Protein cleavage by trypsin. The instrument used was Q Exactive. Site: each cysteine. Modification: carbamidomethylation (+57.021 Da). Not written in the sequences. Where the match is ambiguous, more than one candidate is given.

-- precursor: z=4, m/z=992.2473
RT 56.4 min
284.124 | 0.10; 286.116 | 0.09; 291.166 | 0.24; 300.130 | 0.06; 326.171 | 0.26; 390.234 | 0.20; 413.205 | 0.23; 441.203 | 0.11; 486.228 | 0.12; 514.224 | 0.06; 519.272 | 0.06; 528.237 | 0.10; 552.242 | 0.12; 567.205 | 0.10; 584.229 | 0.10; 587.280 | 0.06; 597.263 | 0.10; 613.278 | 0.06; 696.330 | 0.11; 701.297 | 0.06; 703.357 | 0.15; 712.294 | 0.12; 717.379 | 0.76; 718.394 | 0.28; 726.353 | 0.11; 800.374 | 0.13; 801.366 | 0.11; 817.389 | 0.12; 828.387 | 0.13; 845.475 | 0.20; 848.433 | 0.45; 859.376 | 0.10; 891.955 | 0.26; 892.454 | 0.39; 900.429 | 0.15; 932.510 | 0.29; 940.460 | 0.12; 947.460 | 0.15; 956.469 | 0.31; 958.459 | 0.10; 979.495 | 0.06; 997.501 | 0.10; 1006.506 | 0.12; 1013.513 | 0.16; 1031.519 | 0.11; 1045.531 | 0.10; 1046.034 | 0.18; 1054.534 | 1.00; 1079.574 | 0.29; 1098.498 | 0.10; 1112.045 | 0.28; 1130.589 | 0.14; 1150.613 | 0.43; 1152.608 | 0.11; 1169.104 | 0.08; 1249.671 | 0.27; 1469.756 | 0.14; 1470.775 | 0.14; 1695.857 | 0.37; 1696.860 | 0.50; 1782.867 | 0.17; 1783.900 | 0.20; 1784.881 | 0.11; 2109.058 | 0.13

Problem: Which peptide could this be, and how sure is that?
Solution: SSIGQNMVTIVQSNGNLDPVESPEGYVAFSKPTEVSGK
Confidence in the match: confident
Could also be: n/a

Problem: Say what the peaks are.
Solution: {"284.124": "internal PEG", "286.116": "internal NGN", "291.166": "y3", "300.130": "internal GQN", "326.171": "internal LDP", "390.234": "y4", "413.205": "internal PVES", "519.272": "y5", "587.280": "b6", "701.297": "b7-NH3", "703.357": "y20 3+", "717.379": "y7", "817.389": "b8", "845.475": "y8", "848.433": "y16 2+", "891.955": "y17 2+", "892.454": "y17 2+ 13C", "900.429": "b9-H2O", "932.510": "y9", "947.460": "y18-H2O 2+", "956.469": "y18 2+", "997.501": "y19-NH3 2+", "1013.513": "b10-H2O", "1031.519": "b10", "1045.531": "y20-H2O 2+", "1046.034": "y20-H2O 2+ 13C", "1054.534": "y20 2+", "1079.574": "y10", "1112.045": "y21 2+", "1130.589": "b11", "1150.613": "y11", "1249.671": "y12", "1469.756": "y14", "1695.857": "y16", "1696.860": "y16 13C"}

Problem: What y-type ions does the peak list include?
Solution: y3, y4, y5, y7, y8, y9, y10, y11, y12, y14, y16, y17, y18, y20 and y21.

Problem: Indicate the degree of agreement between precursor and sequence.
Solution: By calculation the m/z is 992.2414, which means an error of +6.0 ppm.

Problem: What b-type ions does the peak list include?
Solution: b6, b8, b10 and b11.